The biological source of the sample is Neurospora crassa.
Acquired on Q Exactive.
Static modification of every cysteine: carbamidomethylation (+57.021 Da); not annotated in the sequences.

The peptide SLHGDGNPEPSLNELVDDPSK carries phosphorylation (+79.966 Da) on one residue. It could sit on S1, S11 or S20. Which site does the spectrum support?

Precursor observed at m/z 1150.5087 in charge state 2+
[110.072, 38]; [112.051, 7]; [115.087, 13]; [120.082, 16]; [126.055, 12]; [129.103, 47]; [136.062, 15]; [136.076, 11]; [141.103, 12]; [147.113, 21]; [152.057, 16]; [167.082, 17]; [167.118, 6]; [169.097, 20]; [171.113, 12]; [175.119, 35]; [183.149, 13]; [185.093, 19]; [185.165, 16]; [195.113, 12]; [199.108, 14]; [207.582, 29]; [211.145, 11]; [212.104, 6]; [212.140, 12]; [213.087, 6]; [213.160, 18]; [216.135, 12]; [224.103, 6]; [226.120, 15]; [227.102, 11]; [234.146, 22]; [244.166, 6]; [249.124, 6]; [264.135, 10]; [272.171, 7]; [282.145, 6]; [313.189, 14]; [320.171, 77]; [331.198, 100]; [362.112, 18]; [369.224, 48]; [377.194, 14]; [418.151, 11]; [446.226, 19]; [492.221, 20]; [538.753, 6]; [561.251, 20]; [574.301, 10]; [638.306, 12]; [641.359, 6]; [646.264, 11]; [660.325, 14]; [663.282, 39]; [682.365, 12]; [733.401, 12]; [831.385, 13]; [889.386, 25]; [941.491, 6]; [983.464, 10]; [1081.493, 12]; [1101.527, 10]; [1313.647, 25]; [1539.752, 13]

S1 carries the modification: S[Phospho]LHGDGNPEPSLNELVDDPSK. b3 at 418.151, y12 at 1313.647 and y14 at 1539.752 will fit S1 but will not fit S11. What is seen for y2 at 234.146, y3 at 331.198 and y12 at 1313.647 fits S1 and does not fit S20.

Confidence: secure
Fragment matches:
imm H 110.07
y1-H2O 129.10
y1 147.11
int(PS-H2O) 167.08
int(PS) 185.09
int(LV-CO) 185.17
int(PE-CO) 199.11
int(NP) 212.10
int(DP) 213.09
int(LV) 213.16
y2-H2O 216.14
int(PE) 227.10
y2 234.15
y3-H2O 313.19
b3-H3PO4 320.17
y3 331.20
b4-H3PO4 377.19
b3 418.15
y4 446.23
b5-H3PO4 492.22
y5 561.25
int(PEPSLN) 638.31
y6 660.33
b7-H3PO4 663.28
b9-H3PO4 889.39
precursor-H3PO4++ 1101.53
y12 1313.65
y14 1539.75